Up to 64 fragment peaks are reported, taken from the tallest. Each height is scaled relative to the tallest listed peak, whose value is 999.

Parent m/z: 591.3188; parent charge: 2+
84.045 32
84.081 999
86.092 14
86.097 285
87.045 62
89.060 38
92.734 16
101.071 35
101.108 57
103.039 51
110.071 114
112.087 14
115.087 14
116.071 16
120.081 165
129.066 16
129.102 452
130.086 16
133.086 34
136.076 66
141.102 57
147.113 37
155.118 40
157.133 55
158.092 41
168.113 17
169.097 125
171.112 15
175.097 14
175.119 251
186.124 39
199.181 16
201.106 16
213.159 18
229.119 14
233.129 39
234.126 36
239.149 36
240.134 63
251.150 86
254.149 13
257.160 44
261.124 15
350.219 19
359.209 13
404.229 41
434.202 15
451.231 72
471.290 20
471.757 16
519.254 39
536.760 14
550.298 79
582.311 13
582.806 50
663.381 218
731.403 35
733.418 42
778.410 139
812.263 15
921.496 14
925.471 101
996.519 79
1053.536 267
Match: KGAFDLVFER (confidence 99%)
Molecular formula: C55H84N14O15
Calculated monoisotopic mass: 1180.6241 Da
Matched intensity: 70%
Precursor neutral mass: 1180.623 Da
Stretches of unproven order: F8-E9
Ions assigned: Imm-K-NH3 at 84.081 | Imm-L/I at 86.097 | y9 at 1053.536 | y1 at 175.119 | y5 at 663.381 | Imm-F at 120.081 | y6 at 778.410 | b2-NH3 at 169.097 | y7 at 925.471 | y4 at 550.298 | y8 at 996.519 | y3 at 451.231 | b3-NH3 at 240.134 | a1 at 101.108 | p-NH3^2 at 582.806 | b3 at 257.160 | y1-NH3 at 158.092 | b4 at 404.229 | b2 at 186.124 | b5 at 519.254 | b3-H2O at 239.149 | b7 at 731.403 | internal GA-CO at 101.071 | Imm-E-H2O at 84.045 | internal LV at 213.159 | b2-H2O at 168.113 | internal GA at 129.066 | y3-NH3 at 434.202 | internal DL at 229.119 | Imm-R-NH3 at 112.087 | p-H2O^2 at 582.311

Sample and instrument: The protein sample was treated with trypsin for digestion. Spectrometer: Q Exactive.